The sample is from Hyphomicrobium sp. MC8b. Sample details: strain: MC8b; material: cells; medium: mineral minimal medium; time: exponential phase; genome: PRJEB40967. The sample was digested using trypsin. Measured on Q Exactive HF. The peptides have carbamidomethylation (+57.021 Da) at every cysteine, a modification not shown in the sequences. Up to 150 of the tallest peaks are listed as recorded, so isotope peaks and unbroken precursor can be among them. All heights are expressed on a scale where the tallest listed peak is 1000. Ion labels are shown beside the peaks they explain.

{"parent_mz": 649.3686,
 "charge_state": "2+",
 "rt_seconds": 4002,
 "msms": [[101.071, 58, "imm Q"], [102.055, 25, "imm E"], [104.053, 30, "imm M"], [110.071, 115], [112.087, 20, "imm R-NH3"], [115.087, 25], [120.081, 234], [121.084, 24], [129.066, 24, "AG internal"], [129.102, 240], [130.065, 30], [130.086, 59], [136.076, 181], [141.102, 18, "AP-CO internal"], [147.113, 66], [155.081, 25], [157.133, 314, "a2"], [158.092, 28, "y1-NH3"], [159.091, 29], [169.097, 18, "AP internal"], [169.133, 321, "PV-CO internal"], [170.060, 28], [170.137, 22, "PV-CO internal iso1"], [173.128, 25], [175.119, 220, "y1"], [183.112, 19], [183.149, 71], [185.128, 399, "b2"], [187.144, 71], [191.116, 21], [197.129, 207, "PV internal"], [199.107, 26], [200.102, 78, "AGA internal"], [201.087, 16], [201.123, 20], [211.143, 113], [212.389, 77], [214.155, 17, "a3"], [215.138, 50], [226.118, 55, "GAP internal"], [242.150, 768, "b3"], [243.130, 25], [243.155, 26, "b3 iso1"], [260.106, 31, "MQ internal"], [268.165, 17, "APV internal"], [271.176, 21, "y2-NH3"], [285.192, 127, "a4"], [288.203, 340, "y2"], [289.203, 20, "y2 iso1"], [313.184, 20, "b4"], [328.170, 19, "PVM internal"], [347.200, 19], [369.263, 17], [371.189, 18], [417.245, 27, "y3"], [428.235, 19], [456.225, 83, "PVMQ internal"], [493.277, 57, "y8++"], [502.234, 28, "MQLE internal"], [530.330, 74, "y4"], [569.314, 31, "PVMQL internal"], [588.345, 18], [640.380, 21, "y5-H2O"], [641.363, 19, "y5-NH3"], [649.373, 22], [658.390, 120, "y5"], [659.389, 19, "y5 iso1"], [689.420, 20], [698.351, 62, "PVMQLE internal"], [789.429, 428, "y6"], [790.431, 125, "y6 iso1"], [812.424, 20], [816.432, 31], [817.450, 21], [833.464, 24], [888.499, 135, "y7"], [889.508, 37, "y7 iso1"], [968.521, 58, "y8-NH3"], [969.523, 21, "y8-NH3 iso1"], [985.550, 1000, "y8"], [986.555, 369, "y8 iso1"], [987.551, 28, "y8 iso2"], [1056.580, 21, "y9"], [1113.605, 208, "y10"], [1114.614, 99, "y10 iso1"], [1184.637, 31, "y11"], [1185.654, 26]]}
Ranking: {"LAGAPVMQLEIR": "almost certain"}
Modified residues: none; Molecular formula: C57H100N16O16S; Bond coverage: 11 of 11; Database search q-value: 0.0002